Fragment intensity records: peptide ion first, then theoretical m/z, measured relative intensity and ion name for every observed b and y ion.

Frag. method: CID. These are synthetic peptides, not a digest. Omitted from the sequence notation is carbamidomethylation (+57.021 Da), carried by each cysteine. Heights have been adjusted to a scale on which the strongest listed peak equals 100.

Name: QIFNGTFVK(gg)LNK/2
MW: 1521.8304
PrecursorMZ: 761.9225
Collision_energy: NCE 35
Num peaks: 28
242.150 7 b2
261.156 43 y2
374.240 10 y3
389.218 13 b3
431.761 2 y6²⁺
482.285 2 y7²⁺
503.261 16 b4
510.795 5 y8²⁺
560.283 5 b5
567.817 13 y9²⁺
575.306 4 b9²⁺
616.378 100 y4
631.848 36 b10²⁺
641.351 47 y10²⁺
661.330 15 b6
688.870 11 b11²⁺
697.893 16 y11²⁺
715.446 57 y5
808.399 8 b7
862.515 55 y6
907.467 20 b8
963.562 21 y7
1020.584 34 y8
1134.627 26 y9
1149.605 17 b9
1262.689 26 b10
1281.695 37 y10
1376.732 3 b11

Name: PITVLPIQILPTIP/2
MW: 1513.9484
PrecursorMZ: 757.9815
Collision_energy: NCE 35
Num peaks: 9
427.255 33 y4
524.344 33 b5
540.339 11 y5
734.481 22 b7
975.624 22 b9
991.619 22 y9
1088.708 100 b10
1286.808 11 b12
1399.892 44 b13

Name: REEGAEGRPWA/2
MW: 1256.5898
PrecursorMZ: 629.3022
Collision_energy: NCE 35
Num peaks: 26
272.130 1 b5²⁺
276.134 2 y2
286.151 5 b2
293.658 2 y5²⁺
358.180 2 y6²⁺
365.162 2 b7²⁺
373.187 47 y3
393.698 4 y7²⁺
415.194 42 b3
443.212 83 b8²⁺
472.215 4 b4
486.730 1 y9²⁺
491.739 3 b9²⁺
529.288 7 y4
543.252 25 b5
551.252 14 y10²⁺
584.778 67 b10²⁺
586.310 100 y5
672.295 61 b6
715.352 7 y6
729.316 23 b7
786.389 5 y7
843.411 63 y8
885.417 8 b8
972.453 13 y9
1101.496 15 y10

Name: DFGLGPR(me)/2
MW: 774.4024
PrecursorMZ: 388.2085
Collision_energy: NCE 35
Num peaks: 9
263.103 47 b2
286.187 7 y2
320.124 25 b3
330.695 4 y6²⁺
343.209 95 y3
433.208 59 b4
456.293 12 y4
490.230 5 b5
513.314 100 y5

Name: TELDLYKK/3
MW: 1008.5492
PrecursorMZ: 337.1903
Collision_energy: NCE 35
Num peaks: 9
231.098 16 b2
275.208 1 y2
276.181 19 y4²⁺
390.237 100 y6²⁺
438.271 3 y3
454.758 30 y7²⁺
459.209 5 b4
551.355 3 y4
666.382 1 y5

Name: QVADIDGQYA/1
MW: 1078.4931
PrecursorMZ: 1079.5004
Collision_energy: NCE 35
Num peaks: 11
414.198 3 b4
438.198 1 y4
527.282 9 b5
553.225 3 y5
642.309 16 b6
666.309 7 y6
699.331 10 b7
781.336 10 y7
827.389 40 b8
852.373 14 y8
990.453 100 b9

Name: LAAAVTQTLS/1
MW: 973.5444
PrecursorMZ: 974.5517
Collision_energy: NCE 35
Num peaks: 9
426.271 9 b5
527.319 6 b6
549.288 9 y5
648.356 3 y6
655.377 21 b7
719.393 2 y7
756.425 36 b8
790.430 6 y8
869.509 100 b9

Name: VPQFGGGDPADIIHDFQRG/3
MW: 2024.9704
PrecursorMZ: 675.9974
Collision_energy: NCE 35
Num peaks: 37
197.128 1 b2
325.187 8 b3
360.199 2 y3
380.180 10 y6²⁺
436.722 4 y7²⁺
472.255 7 b4
493.264 9 y8²⁺
507.267 9 y4
529.277 6 b5
550.778 6 y9²⁺
586.298 18 b6
622.294 18 y5
634.823 59 y11²⁺
643.320 100 b7
692.336 6 y12²⁺
702.849 3 b14²⁺
720.847 12 y13²⁺
749.358 20 y14²⁺
758.347 23 b8
759.353 31 y6
760.362 18 b15²⁺
777.868 70 y15²⁺
833.897 3 b16²⁺
851.403 77 y16²⁺
855.400 2 b9
872.437 9 y7
897.926 6 b17²⁺
915.432 30 y17²⁺
926.437 5 b10
963.958 2 y18²⁺
975.977 1 b18²⁺
985.521 3 y8
1041.464 8 b11
1100.548 1 y9
1154.548 5 b12
1267.632 3 b13
1268.638 5 y11

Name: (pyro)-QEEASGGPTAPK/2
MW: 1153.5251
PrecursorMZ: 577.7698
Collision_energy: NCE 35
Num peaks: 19
241.082 9 b2
244.166 77 y2
315.203 16 y3
370.124 14 b3
393.211 2 y9²⁺
416.250 1 y4
441.162 33 b4
457.733 8 y10²⁺
513.303 32 y5
528.194 41 b5
570.325 25 y6
585.215 2 b6
627.346 75 y7
642.237 17 b7
714.378 46 y8
785.415 7 y9
840.337 17 b9
911.374 100 b10
1008.427 4 b11

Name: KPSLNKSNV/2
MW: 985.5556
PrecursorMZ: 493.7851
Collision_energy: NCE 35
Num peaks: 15
226.155 40 b2
232.129 10 y2
319.161 7 y3
378.224 3 b7²⁺
426.271 40 b4
429.738 97 y8²⁺
435.246 77 b8²⁺
447.256 10 y4
540.314 13 b5
561.299 13 y5
668.409 33 b6
674.383 10 y6
755.441 10 b7
761.415 47 y7
858.468 100 y8